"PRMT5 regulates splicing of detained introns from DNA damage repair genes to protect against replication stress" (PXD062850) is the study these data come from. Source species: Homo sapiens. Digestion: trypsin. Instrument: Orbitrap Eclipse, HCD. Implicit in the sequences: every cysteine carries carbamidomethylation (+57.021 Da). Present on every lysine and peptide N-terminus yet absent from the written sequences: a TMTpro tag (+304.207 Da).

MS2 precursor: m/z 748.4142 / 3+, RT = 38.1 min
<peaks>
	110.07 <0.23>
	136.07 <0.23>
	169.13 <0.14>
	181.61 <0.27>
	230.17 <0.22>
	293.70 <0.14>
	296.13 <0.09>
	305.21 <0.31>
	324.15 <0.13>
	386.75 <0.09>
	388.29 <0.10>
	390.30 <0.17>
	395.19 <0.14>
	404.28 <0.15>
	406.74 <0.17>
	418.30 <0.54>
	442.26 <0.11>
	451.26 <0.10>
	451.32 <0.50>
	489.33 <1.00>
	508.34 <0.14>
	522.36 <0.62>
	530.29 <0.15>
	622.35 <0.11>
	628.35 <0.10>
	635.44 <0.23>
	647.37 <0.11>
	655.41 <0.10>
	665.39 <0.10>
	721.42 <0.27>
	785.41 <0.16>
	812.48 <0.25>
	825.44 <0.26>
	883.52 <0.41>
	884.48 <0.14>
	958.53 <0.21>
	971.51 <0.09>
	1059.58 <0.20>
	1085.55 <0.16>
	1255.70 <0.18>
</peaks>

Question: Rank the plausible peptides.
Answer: VW[+31.9898]YVSNIDGTHIAK [fairly high]

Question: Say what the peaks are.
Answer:
* 110.07 = immonium H
* 136.07 = immonium Y
* 296.13 = int(GTH)
* 305.21 = whole tag
* 386.75 = y4^2+
* 404.28 = b1
* 451.32 = y1
* 522.36 = y2
* 622.35 = b2
* 628.35 = y9-NH3^2+
* 635.44 = y3
* 785.41 = b3
* 884.48 = b4
* 971.51 = b5
* 1085.55 = b6
* 1255.70 = y9-NH3

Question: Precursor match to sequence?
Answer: The mass error is -1.6 ppm, as the calculated m/z is 748.4154.

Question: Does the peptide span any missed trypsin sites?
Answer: Missed sites: 0.

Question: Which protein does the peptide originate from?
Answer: Glucose-6-phosphate isomerase (GPI, P06744), residues 181 to 194.